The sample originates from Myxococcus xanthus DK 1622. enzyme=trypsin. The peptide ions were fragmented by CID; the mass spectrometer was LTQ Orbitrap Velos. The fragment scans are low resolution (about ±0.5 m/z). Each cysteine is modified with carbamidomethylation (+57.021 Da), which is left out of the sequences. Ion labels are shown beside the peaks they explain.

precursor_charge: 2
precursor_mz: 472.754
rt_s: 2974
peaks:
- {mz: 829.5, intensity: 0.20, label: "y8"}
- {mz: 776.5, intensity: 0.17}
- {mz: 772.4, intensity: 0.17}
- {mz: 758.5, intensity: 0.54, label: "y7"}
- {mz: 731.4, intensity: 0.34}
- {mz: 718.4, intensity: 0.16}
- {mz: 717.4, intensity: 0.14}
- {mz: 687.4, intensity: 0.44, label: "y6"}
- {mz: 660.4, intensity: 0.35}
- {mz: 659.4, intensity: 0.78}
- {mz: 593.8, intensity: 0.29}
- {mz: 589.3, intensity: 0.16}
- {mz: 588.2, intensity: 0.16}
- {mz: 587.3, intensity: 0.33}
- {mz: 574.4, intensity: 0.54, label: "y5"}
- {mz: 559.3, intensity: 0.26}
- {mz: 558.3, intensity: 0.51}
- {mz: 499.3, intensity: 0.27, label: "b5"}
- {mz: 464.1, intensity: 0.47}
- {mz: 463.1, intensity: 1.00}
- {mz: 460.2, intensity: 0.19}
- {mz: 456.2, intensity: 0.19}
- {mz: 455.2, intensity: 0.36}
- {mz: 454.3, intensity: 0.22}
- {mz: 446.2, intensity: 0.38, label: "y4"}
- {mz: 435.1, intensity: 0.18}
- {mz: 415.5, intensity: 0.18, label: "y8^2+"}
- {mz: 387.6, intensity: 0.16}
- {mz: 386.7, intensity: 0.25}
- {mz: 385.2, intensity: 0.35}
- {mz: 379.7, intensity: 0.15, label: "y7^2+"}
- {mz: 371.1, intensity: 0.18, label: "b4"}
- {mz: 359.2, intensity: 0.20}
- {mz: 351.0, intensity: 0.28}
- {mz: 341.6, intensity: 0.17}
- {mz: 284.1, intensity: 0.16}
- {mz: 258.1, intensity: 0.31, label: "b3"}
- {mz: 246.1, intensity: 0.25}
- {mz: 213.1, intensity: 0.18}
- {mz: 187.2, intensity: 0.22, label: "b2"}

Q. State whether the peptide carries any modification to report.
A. None.

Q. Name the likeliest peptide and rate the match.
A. DAALQGLEK
Confidence: 95%

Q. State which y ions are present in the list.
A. y4, y5, y6, y7 and y8.